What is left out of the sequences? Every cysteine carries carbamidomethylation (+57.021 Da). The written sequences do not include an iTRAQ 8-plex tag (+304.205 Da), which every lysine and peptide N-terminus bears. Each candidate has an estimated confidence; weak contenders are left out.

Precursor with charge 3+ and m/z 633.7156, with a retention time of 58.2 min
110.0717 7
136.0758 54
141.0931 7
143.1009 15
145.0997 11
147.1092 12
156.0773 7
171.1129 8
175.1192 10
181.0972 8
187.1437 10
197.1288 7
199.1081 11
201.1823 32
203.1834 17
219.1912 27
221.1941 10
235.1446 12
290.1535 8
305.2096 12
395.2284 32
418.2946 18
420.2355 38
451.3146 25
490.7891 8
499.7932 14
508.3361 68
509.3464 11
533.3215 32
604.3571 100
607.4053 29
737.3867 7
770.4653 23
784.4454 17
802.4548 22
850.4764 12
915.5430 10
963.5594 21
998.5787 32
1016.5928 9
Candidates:
#1 DIAPTLTLYVGK: 0.99
Mods: only the fixed ones | Chemical formula: C74[13C]14H147N19[15N]2O24 | Calculated monoisotopic mass: 1898.1338 Da | Precursor error: -4.7 ppm | Intensity explained: 61% | Cleavages seen: 10 of 11 | Observed mass: 1898.125 Da | Order taken from the database: P4-T5
What each peak is: 451.3146 y1+, 508.3361 y2+, 607.4053 y3+, 770.4653 y4+, 420.2355 b1+, 533.3215 b2+, 604.3571 b3+, 802.4548 b5+, 915.5430 b6+, 1016.5928 b7+, 784.4454 b5-H2O+, 998.5787 b7-H2O+, 171.1129 PT-CO internal, 181.0972 PT-H2O internal, 199.1081 PT internal, 136.0758 immonium Y, 305.2096 cleaved tag

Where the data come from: Taxonomy: Homo sapiens. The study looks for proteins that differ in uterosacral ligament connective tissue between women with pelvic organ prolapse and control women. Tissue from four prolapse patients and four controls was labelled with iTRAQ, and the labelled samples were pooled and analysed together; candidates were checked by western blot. Conditions of this sample: material: uterosacral ligament connective tissue. The proteins underwent trypsin digestion. What were the spectra measured on? Q Exactive.